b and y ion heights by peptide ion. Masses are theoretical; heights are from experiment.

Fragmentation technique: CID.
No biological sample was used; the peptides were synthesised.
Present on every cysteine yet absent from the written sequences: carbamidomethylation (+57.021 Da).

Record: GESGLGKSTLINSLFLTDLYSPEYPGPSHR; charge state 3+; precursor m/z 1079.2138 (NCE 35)
mz 407.204; height 2; ann y7²⁺
mz 444.209; height 4; ann b5
mz 465.748; height 3; ann b10²⁺
mz 496.263; height 4; ann y4
mz 501.230; height 3; ann b6
mz 520.251; height 11; ann y9²⁺
mz 553.284; height 4; ann y5
mz 563.767; height 8; ann y10²⁺
mz 579.312; height 1; ann b12²⁺
mz 622.828; height 4; ann b13²⁺
mz 629.325; height 4; ann b7
mz 645.299; height 4; ann y11²⁺
mz 650.337; height 69; ann y6
mz 679.370; height 7; ann b14²⁺
mz 701.841; height 7; ann y12²⁺
mz 716.357; height 6; ann b8
mz 752.904; height 7; ann b15²⁺
mz 759.355; height 4; ann y13²⁺
mz 809.878; height 11; ann y14²⁺
mz 813.400; height 28; ann y7
mz 817.405; height 8; ann b9
mz 859.970; height 15; ann b17²⁺
mz 866.420; height 7; ann y15²⁺
mz 917.483; height 20; ann b18²⁺
mz 930.489; height 11; ann b10
mz 939.955; height 16; ann y16²⁺
mz 942.443; height 10; ann y8
mz 974.025; height 13; ann b19²⁺
mz 996.497; height 7; ann y17²⁺
mz 1039.496; height 100; ann y9
mz 1040.013; height 53; ann y18²⁺
mz 1043.573; height 25; ann b11
mz 1055.557; height 10; ann b20²⁺
mz 1097.034; height 9; ann y19²⁺
mz 1099.073; height 4; ann b21²⁺
mz 1126.528; height 54; ann y10
mz 1147.599; height 8; ann b22²⁺
mz 1153.576; height 7; ann y20²⁺
mz 1157.616; height 13; ann b12
mz 1210.118; height 6; ann y21²⁺
mz 1244.648; height 6; ann b13
mz 1260.642; height 8; ann y22²⁺
mz 1289.591; height 48; ann y11
mz 1293.652; height 10; ann b24²⁺
mz 1304.158; height 26; ann y23²⁺
mz 1342.179; height 6; ann b25²⁺
mz 1357.732; height 12; ann b14
mz 1370.689; height 6; ann b26²⁺
mz 1396.716; height 15; ann y25²⁺
mz 1402.675; height 16; ann y12
mz 1419.216; height 1; ann b27²⁺
mz 1462.732; height 3; ann b28²⁺
mz 1481.769; height 2; ann y27²⁺
mz 1504.801; height 8; ann b15
mz 1517.702; height 11; ann y13
mz 1525.285; height 3; ann y28²⁺
mz 1531.261; height 9; ann b29²⁺
mz 1589.806; height 3; ann y29²⁺
mz 1617.885; height 8; ann b16
mz 1618.750; height 13; ann y14
mz 1718.932; height 1; ann b17
mz 1731.834; height 3; ann y15
mz 1833.959; height 4; ann b18
mz 1878.902; height 2; ann y16
mz 1947.043; height 2; ann b19

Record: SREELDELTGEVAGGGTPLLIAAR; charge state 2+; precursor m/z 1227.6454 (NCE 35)
mz 373.183; height 2; ann b3
mz 430.277; height 2; ann y4
mz 502.226; height 11; ann b4
mz 543.361; height 2; ann y5
mz 598.362; height 2; ann y13²⁺
mz 615.310; height 5; ann b5
mz 730.337; height 100; ann b6
mz 753.498; height 11; ann y7
mz 851.400; height 1; ann b17²⁺
mz 854.546; height 3; ann y8
mz 859.379; height 18; ann b7
mz 911.567; height 7; ann y9
mz 956.468; height 1; ann b19²⁺
mz 968.589; height 7; ann y10
mz 972.463; height 6; ann b8
mz 1025.610; height 18; ann y11
mz 1073.511; height 4; ann b9
mz 1096.647; height 19; ann y12
mz 1130.532; height 4; ann b10
mz 1184.129; height 4; ann y23²⁺
mz 1195.716; height 30; ann y13
mz 1259.575; height 21; ann b11
mz 1324.758; height 5; ann y14
mz 1358.643; height 7; ann b12
mz 1381.780; height 18; ann y15
mz 1429.681; height 8; ann b13
mz 1482.828; height 15; ann y16
mz 1486.702; height 4; ann b14
mz 1543.724; height 3; ann b15
mz 1595.911; height 23; ann y17
mz 1600.745; height 3; ann b16
mz 1701.793; height 6; ann b17
mz 1724.954; height 78; ann y18
mz 1839.981; height 6; ann y19
mz 1911.929; height 2; ann b19
mz 1953.065; height 6; ann y20

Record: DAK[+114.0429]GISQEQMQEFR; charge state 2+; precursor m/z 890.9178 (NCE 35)
mz 322.187; height 10; ann y2
mz 429.209; height 24; ann b3
mz 451.230; height 14; ann y3
mz 484.219; height 1; ann y7²⁺
mz 486.231; height 4; ann b4
mz 579.289; height 20; ann y4
mz 599.315; height 32; ann b5
mz 665.806; height 1; ann b11²⁺
mz 686.347; height 6; ann b6
mz 710.329; height 22; ann y5
mz 797.886; height 57; ann y12²⁺
mz 814.405; height 7; ann b7
mz 833.404; height 45; ann y13²⁺
mz 838.388; height 24; ann y6
mz 943.448; height 8; ann b8
mz 967.430; height 23; ann y7
mz 1071.506; height 8; ann b9
mz 1095.489; height 18; ann y8
mz 1182.521; height 100; ann y9
mz 1202.547; height 10; ann b10
mz 1295.605; height 13; ann y10
mz 1330.606; height 9; ann b11
mz 1352.626; height 60; ann y11
mz 1459.648; height 9; ann b12
mz 1606.717; height 8; ann b13

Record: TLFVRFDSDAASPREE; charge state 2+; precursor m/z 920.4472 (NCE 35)
mz 362.207; height 1; ann b3
mz 530.257; height 11; ann y4
mz 538.728; height 2; ann y10²⁺
mz 617.289; height 9; ann y5
mz 688.326; height 8; ann y6
mz 690.313; height 4; ann y12²⁺
mz 739.847; height 5; ann y13²⁺
mz 759.363; height 100; ann y7
mz 764.445; height 5; ann b6
mz 782.399; height 14; ann b14²⁺
mz 846.921; height 19; ann b15²⁺
mz 869.923; height 3; ann y15²⁺
mz 874.390; height 6; ann y8
mz 879.472; height 63; ann b7
mz 961.422; height 54; ann y9
mz 966.504; height 4; ann b8
mz 1076.449; height 4; ann y10
mz 1081.531; height 77; ann b9
mz 1152.568; height 4; ann b10
mz 1223.517; height 17; ann y11
mz 1310.638; height 11; ann b12

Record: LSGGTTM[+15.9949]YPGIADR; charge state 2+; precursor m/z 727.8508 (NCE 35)
mz 290.146; height 4; ann y2
mz 361.183; height 16; ann y3
mz 416.214; height 2; ann b5
mz 474.267; height 2; ann y4
mz 517.262; height 1; ann b6
mz 520.247; height 3; ann y9²⁺
mz 531.289; height 6; ann y5
mz 570.771; height 2; ann y10²⁺
mz 599.282; height 2; ann y11²⁺
mz 627.793; height 12; ann y12²⁺
mz 628.341; height 100; ann y6
mz 664.297; height 6; ann b7
mz 671.309; height 11; ann y13²⁺
mz 791.405; height 56; ann y7
mz 827.360; height 12; ann b8
mz 924.413; height 1; ann b9
mz 938.440; height 19; ann y8
mz 981.435; height 2; ann b10
mz 1039.488; height 20; ann y9
mz 1094.519; height 10; ann b11
mz 1140.535; height 4; ann y10
mz 1165.556; height 3; ann b12
mz 1197.557; height 2; ann y11
mz 1254.578; height 3; ann y12
mz 1280.583; height 3; ann b13

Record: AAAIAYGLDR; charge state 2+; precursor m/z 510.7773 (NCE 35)
mz 175.119; height 3; ann y1
mz 214.119; height 19; ann b3
mz 290.146; height 11; ann y2
mz 327.203; height 28; ann b4
mz 398.240; height 41; ann b5
mz 403.230; height 9; ann y3
mz 404.222; height 4; ann y7²⁺
mz 439.740; height 23; ann y8²⁺
mz 460.251; height 49; ann y4
mz 475.259; height 3; ann y9²⁺
mz 561.303; height 39; ann b6
mz 618.325; height 8; ann b7
mz 623.315; height 85; ann y5
mz 694.352; height 100; ann y6
mz 731.409; height 11; ann b8
mz 807.436; height 20; ann y7
mz 846.436; height 3; ann b9
mz 878.473; height 16; ann y8

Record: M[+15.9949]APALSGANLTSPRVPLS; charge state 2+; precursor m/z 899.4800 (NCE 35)
mz 316.187; height 8; ann y3
mz 387.170; height 14; ann b4
mz 415.255; height 2; ann y4
mz 485.290; height 2; ann y9²⁺
mz 500.254; height 10; ann b5
mz 571.356; height 3; ann y5
mz 587.286; height 6; ann b6
mz 606.341; height 2; ann y12²⁺
mz 644.307; height 7; ann b7
mz 649.857; height 7; ann y13²⁺
mz 668.409; height 93; ann y6
mz 692.356; height 5; ann b14²⁺
mz 706.399; height 9; ann y14²⁺
mz 715.344; height 9; ann b8
mz 741.890; height 10; ann b15²⁺
mz 741.917; height 6; ann y15²⁺
mz 755.441; height 52; ann y7
mz 790.444; height 100; ann y16²⁺
mz 825.962; height 53; ann y17²⁺
mz 829.387; height 8; ann b9
mz 846.959; height 28; ann b17²⁺
mz 856.489; height 35; ann y8
mz 942.471; height 14; ann b10
mz 969.573; height 10; ann y9
mz 1043.519; height 23; ann b11
mz 1083.616; height 15; ann y10
mz 1130.551; height 31; ann b12
mz 1154.653; height 23; ann y11
mz 1211.674; height 30; ann y12
mz 1298.706; height 34; ann y13
mz 1383.705; height 3; ann b14
mz 1411.790; height 22; ann y14
mz 1482.828; height 29; ann y15
mz 1579.880; height 9; ann y16

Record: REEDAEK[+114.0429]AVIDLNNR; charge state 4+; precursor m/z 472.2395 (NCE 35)
mz 175.119; height 2; ann y1
mz 202.106; height 1; ann y3²⁺
mz 258.648; height 8; ann y4²⁺
mz 286.151; height 2; ann b2
mz 289.162; height 6; ann y2
mz 301.132; height 5; ann b5²⁺
mz 316.162; height 8; ann y5²⁺
mz 324.818; height 1; ann b7³⁺
mz 348.497; height 1; ann b8³⁺
mz 365.654; height 5; ann b6²⁺
mz 372.704; height 10; ann y6²⁺
mz 381.519; height 4; ann b9³⁺
mz 386.219; height 9; ann y9³⁺
mz 403.205; height 40; ann y3
mz 415.194; height 4; ann b3
mz 419.214; height 13; ann b10³⁺
mz 422.238; height 4; ann y7²⁺
mz 429.233; height 14; ann y10³⁺
mz 452.913; height 55; ann y11³⁺
mz 457.756; height 26; ann y8²⁺
mz 486.723; height 7; ann b7²⁺
mz 491.255; height 2; ann y12³⁺
mz 495.251; height 14; ann b12³⁺
mz 516.289; height 15; ann y4
mz 522.241; height 20; ann b8²⁺
mz 530.221; height 8; ann b4
mz 533.265; height 2; ann b13³⁺
mz 534.269; height 2; ann y13³⁺
mz 571.280; height 3; ann b14³⁺
mz 571.775; height 100; ann b9²⁺
mz 577.283; height 2; ann y14³⁺
mz 578.825; height 13; ann y9²⁺
mz 601.258; height 13; ann b5
mz 628.318; height 26; ann b10²⁺
mz 631.316; height 28; ann y5
mz 643.347; height 6; ann y10²⁺
mz 678.865; height 2; ann y11²⁺
mz 685.831; height 40; ann b11²⁺
mz 730.300; height 6; ann b6
mz 742.373; height 3; ann b12²⁺
mz 744.400; height 3; ann y6

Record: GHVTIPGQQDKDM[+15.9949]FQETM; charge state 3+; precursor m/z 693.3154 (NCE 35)
mz 251.106; height 7; ann y2
mz 294.156; height 3; ann b3
mz 380.149; height 5; ann y3
mz 395.204; height 3; ann b4
mz 459.743; height 3; ann b9²⁺
mz 508.288; height 14; ann b5
mz 517.257; height 2; ann b10²⁺
mz 581.304; height 3; ann b11²⁺
mz 605.341; height 2; ann b6
mz 638.818; height 13; ann b12²⁺
mz 644.763; height 17; ann y10²⁺
mz 655.276; height 7; ann y5
mz 662.362; height 7; ann b7
mz 712.335; height 15; ann b13²⁺
mz 785.870; height 43; ann b14²⁺
mz 790.421; height 3; ann b8
mz 802.311; height 2; ann y6
mz 842.371; height 3; ann y14²⁺
mz 849.899; height 55; ann b15²⁺
mz 892.895; height 2; ann y15²⁺
mz 914.420; height 100; ann b16²⁺
mz 917.338; height 5; ann y7
mz 918.479; height 97; ann b9
mz 942.429; height 3; ann y16²⁺
mz 964.944; height 49; ann b17²⁺
mz 1033.506; height 1; ann b10
mz 1045.433; height 2; ann y8
mz 1160.460; height 1; ann y9
mz 1161.601; height 1; ann b11

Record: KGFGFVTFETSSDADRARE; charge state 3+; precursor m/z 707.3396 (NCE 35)
mz 266.154; height 6; ann y4²⁺
mz 359.186; height 7; ann y6²⁺
mz 375.199; height 1; ann y3
mz 390.214; height 1; ann b4
mz 460.215; height 1; ann y8²⁺
mz 503.731; height 1; ann y9²⁺
mz 531.300; height 3; ann y4
mz 537.282; height 3; ann b5
mz 554.255; height 8; ann y10²⁺
mz 557.782; height 1; ann b10²⁺
mz 601.298; height 1; ann b11²⁺
mz 618.776; height 3; ann y11²⁺
mz 636.350; height 5; ann b6
mz 644.814; height 2; ann b12²⁺
mz 646.327; height 2; ann y5
mz 692.310; height 11; ann y12²⁺
mz 717.364; height 4; ann y6
mz 737.398; height 1; ann b7
mz 742.834; height 18; ann y13²⁺
mz 792.368; height 20; ann y14²⁺
mz 832.391; height 2; ann y7
mz 865.903; height 14; ann y15²⁺
mz 873.410; height 3; ann b16²⁺
mz 884.466; height 1; ann b8
mz 894.413; height 30; ann y16²⁺
mz 908.929; height 1; ann b17²⁺
mz 919.423; height 1; ann y8
mz 967.948; height 26; ann y17²⁺
mz 986.979; height 15; ann b18²⁺
mz 996.458; height 100; ann y18²⁺
mz 1013.509; height 3; ann b9
mz 1403.648; height 2; ann b13
mz 1589.712; height 2; ann b15